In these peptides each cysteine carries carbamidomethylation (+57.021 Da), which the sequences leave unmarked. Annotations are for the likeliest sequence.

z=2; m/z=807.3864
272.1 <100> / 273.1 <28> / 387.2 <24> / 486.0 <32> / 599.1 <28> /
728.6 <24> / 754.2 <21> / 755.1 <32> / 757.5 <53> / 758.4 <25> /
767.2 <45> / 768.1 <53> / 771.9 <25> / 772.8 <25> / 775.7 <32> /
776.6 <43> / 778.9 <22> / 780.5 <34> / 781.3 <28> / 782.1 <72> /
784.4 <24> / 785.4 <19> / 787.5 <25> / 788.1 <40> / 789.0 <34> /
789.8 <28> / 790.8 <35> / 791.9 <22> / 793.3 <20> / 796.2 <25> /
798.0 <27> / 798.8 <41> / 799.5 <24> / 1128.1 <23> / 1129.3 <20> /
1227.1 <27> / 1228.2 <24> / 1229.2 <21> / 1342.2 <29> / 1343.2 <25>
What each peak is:
ion	m/z
y2+	272.1
y3+	387.2
y4+	486.0
y5+	599.1
y12++	728.6
y13++	778.9
b10+	1128.1
b12+	1342.2
p-H2O++	798.0
b10+ M+1	1129.3
b12+ M+1	1343.2
Likeliest peptide: GTM(ox)FGYNDLIVDPR (99%)
PTMs: oxidation on M3
Chemical formula: C71H108N18O23S
Precursor error: +1.7 ppm
Matched intensity: 28%
Bonds covered: 6 of 13
Observed mass: 1612.758 Da

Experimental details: The proteins underwent trypsin digestion. The fragments were produced by CID. Expect fragment mass errors of up to 0.5 m/z.